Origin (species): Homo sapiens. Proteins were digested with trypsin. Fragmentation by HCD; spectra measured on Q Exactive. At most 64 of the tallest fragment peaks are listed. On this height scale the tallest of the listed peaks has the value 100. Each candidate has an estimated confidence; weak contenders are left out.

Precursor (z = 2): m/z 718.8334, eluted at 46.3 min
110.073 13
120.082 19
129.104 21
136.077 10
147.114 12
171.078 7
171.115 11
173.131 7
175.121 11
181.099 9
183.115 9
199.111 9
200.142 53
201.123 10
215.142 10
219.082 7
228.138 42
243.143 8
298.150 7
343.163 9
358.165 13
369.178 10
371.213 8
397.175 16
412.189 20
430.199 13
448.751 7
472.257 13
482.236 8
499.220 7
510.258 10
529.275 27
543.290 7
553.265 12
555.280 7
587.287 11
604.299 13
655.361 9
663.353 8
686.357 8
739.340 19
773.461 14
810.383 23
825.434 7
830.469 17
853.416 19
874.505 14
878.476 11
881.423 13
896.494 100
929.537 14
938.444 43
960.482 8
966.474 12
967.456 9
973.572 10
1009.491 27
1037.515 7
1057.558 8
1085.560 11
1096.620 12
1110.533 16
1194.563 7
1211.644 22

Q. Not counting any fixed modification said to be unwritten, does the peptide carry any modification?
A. Yes, the following: carbamidomethylation on C12.

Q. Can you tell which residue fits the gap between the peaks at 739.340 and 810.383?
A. Gap of 71.043 observed, consistent with residue mass 71.037 for alanine (A).

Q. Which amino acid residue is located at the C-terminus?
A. Arginine, R.

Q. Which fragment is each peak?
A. y1 +R 175.121; y4 +AC[Carbamidomethyl]F 553.265; y5 +W 739.340; y6 +A 810.383; y7 +A 881.423; y8 +G 938.444; y9 +A 1009.491; y10 +T 1110.533; y11^2+ +P 604.299; b6 499.220; imm F 120.082

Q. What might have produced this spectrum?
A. GGDPTAGAAWAC[Carbamidomethyl]FR - 99%

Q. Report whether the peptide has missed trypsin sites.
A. None.

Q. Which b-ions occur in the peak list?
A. b6.